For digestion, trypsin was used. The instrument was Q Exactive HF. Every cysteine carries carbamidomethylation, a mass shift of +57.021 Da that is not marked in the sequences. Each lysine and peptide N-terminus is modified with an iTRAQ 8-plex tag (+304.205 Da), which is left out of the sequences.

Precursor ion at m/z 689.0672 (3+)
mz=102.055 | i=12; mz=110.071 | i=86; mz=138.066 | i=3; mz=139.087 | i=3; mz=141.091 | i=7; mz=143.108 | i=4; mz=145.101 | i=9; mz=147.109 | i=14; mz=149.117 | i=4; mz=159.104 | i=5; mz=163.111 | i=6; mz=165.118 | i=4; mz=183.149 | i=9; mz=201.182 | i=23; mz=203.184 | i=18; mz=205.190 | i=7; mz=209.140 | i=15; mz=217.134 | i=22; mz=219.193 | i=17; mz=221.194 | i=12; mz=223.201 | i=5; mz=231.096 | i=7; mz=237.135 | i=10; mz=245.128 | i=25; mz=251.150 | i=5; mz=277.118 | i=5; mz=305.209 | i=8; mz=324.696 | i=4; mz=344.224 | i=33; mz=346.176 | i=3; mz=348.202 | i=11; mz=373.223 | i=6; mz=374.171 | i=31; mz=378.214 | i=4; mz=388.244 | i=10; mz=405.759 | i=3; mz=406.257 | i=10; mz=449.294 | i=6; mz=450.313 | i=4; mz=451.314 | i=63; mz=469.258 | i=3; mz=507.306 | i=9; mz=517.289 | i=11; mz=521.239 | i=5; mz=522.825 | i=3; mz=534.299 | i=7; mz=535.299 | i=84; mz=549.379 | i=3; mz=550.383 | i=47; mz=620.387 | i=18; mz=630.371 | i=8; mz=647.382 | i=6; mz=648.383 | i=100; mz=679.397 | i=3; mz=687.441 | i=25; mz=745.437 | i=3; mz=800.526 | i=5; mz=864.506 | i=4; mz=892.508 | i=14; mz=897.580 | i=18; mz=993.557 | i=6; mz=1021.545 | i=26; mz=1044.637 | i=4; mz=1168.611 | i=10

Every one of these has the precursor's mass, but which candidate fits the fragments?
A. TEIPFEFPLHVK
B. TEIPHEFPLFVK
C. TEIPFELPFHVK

Candidate A. Match counts for b and y ions: 16 for A, 6 for B and 12 for C.

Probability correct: 0.99
Ion assignments:
| m/z | ion |
|---|---|
| 102.055 | E immonium |
| 110.071 | H immonium |
| 209.140 | int HV-CO |
| 217.134 | int PF-CO |
| 237.135 | int HV |
| 245.128 | int PF |
| 251.150 | int LH |
| 277.118 | int FE |
| 305.209 | tag ion |
| 344.224 | y3 2+ |
| 348.202 | int PLH |
| 374.171 | int PFE |
| 406.257 | b1 |
| 449.294 | y5 2+ |
| 451.314 | y1 |
| 507.306 | a2 |
| 517.289 | b2-H2O |
| 521.239 | int PFEF |
| 522.825 | y6 2+ |
| 535.299 | b2 |
| 550.383 | y2 |
| 620.387 | a3 |
| 630.371 | b3-H2O |
| 648.383 | b3 |
| 687.441 | y3 |
| 745.437 | b4 |
| 800.526 | y4 |
| 864.506 | a5 |
| 892.508 | b5 |
| 897.580 | y5 |
| 993.557 | a6 |
| 1021.545 | b6 |
| 1044.637 | y6 |
| 1168.611 | b7 |